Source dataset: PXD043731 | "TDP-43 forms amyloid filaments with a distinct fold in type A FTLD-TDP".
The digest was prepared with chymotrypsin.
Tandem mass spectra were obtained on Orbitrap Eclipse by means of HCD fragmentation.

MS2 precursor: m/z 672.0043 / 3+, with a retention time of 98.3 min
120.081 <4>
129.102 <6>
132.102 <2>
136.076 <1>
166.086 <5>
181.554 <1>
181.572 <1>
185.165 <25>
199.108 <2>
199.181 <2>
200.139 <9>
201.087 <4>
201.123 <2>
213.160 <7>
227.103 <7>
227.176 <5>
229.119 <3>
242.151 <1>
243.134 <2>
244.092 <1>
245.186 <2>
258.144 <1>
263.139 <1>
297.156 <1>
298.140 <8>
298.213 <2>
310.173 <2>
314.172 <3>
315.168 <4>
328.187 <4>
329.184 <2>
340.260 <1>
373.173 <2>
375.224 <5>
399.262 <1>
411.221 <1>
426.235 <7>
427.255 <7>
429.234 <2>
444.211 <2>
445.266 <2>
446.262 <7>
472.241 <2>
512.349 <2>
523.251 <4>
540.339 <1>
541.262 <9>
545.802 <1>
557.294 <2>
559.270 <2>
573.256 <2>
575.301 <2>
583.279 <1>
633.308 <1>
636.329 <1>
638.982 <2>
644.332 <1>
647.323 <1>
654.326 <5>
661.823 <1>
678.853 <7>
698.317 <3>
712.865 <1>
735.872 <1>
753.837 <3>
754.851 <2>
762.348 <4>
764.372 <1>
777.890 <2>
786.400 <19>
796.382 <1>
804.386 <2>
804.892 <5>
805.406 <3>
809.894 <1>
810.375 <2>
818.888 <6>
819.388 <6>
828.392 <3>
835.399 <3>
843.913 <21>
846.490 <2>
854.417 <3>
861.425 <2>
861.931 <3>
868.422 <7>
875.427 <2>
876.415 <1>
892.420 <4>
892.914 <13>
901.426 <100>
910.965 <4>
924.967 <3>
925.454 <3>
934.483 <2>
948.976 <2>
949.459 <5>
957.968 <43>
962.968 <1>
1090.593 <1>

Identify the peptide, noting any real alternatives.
{"VLDDTNHERERLEQLF": "high, 99%"}

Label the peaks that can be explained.
y14^2 (901.43), y15^2 (957.97), a2 (185.17), y13^2 (843.91), y12^2 (786.40), y14-17^2 (892.91), b14^2 (868.42), b2 (213.16), y10^2 (678.85), y15-17^2 (949.46), y1 (166.09), immonium F (120.08), b3 (328.19), y14-18^2 (892.42), internal LD (229.12), y13-17^2 (835.40), b15^2 (924.97), b13^2 (804.39), internal LE (243.13), internal LD-28 (201.12), y12-17^2 (777.89), y15^3 (638.98), b3-18 (310.17), y8 (1090.59), y8^2 (545.80), y11^2 (735.87), internal QL (242.15)